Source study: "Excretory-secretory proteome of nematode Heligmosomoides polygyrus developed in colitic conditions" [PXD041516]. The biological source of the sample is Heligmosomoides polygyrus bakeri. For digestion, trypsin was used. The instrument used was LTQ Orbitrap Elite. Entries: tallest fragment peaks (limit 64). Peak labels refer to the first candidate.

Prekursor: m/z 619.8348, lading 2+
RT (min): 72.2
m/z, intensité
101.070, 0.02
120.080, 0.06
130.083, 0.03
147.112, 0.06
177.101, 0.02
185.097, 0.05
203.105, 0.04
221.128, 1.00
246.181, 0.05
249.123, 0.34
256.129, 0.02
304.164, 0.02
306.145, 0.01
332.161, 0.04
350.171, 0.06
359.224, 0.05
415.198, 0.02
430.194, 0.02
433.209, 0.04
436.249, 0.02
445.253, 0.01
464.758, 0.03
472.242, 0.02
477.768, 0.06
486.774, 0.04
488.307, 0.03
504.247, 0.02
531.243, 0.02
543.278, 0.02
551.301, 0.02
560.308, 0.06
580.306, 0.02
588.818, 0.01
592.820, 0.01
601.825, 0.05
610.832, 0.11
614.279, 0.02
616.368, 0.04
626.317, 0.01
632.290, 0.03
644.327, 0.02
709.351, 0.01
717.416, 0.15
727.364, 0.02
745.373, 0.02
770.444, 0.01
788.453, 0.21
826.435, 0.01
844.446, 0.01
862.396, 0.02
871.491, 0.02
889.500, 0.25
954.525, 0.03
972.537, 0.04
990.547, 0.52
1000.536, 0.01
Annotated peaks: 101.070 -> Imm-Q | 120.080 -> Imm-F | 147.112 -> y1 | 221.128 -> a2 | 246.181 -> y2 | 249.123 -> b2 | 332.161 -> b3-H2O | 350.171 -> b3 | 430.194 -> int. ATQE | 433.209 -> b4-H2O | 436.249 -> y8-H2O++ | 445.253 -> y8++ | 472.242 -> int. TQEI | 486.774 -> y9-H2O++ | 488.307 -> y4 | 504.247 -> b5-H2O | 560.308 -> y10-H2O++ | 610.832 -> p-H2O++ | 616.368 -> y5 | 717.416 -> y6 | 770.444 -> y7-H2O | 788.453 -> y7 | 862.396 -> b8-H2O | 871.491 -> y8-H2O | 889.500 -> y8 | 972.537 -> y9-H2O | 990.547 -> y9
Interpretation: TFTTATQEIVK
Conf.: 99%
Not ruled out: none in contention
Mods: none
Share of listed intensity explained: 83%
Cleavages seen: 8 of 10
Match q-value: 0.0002
Protein: Venom allergen/ancylostoma secreted protein-like 1 isoform 2 (G4XWW4)
Residues: 367-377
Organism: Heligmosomoides polygyrus
Precursor neutral mass: 1237.655 Da
Order not shown by the fragments: T1-F2, E8-I9